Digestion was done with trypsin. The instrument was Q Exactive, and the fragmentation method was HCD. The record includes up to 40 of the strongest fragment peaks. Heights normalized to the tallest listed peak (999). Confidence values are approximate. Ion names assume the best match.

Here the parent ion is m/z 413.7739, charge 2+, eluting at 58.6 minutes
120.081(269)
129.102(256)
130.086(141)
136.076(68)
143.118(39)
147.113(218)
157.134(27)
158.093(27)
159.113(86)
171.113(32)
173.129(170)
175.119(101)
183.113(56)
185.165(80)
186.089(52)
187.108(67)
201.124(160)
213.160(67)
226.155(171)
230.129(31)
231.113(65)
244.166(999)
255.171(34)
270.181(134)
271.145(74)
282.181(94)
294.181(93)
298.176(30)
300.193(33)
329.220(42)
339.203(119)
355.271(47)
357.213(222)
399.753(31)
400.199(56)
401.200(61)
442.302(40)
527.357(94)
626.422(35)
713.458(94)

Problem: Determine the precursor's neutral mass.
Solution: The calculation (m/z − 1.00728) × 2 returns 825.533 Da.

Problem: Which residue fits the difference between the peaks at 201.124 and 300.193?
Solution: A difference of 99.069 is observed; it matches valine (V), residue mass 99.068.

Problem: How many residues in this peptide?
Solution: Residues: 8.

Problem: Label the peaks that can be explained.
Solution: y1 147.113 | y2 244.166 | y5 527.357 | y6 626.422 | y7 713.458 | b2 201.124 | b3 300.193 | y1-H2O 129.102 | y1-NH3 130.086 | y2-H2O 226.155 | b2-H2O 183.113 | b3-H2O 282.181 | a2 173.129 | IG-CO internal 143.118 | SV-CO internal 159.113 | IG internal 171.113 | VI-CO internal 185.165 | SV internal 187.108 | VI internal 213.160 | VIG internal 270.181 | SVIG internal 357.213

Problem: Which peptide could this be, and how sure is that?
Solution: ISVIGIPK
Confidence in the match: 98%